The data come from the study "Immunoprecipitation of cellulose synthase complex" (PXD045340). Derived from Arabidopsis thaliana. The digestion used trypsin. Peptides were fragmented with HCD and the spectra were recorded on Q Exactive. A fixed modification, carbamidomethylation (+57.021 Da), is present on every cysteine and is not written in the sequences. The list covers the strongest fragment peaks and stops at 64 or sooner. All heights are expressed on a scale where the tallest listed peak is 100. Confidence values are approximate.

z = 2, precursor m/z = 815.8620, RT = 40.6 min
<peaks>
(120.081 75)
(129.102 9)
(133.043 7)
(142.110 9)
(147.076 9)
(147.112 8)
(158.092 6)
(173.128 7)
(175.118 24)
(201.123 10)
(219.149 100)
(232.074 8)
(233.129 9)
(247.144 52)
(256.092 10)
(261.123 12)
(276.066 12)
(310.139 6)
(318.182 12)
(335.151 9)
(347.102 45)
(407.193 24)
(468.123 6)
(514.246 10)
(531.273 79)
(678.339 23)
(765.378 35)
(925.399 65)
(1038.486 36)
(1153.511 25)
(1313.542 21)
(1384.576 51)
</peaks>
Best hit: FVACDICSFPVCR
Probability correct: 0.99
Mass error: -0.5 ppm | Explained intensity: 85% | Backbone bonds with an ion: 10 of 12 | Measured neutral mass: 1629.709 Da
Peak labels:
<peaks>
(120.081 75) imm F
(129.102 9) none
(133.043 7) imm C(cam)
(142.110 9) none
(147.076 9) none
(147.112 8) none
(158.092 6) y1-NH3
(173.128 7) none
(175.118 24) y1
(201.123 10) none
(219.149 100) a2
(232.074 8) internal AC
(233.129 9) none
(247.144 52) b2
(256.092 10) none
(261.123 12) none
(276.066 12) internal CD
(310.139 6) none
(318.182 12) b3
(335.151 9) y2
(347.102 45) internal ACD
(407.193 24) none
(468.123 6) none
(514.246 10) y4-NH3
(531.273 79) y4
(678.339 23) y5
(765.378 35) y6
(925.399 65) y7
(1038.486 36) y8
(1153.511 25) y9
(1313.542 21) y10
(1384.576 51) y11
</peaks>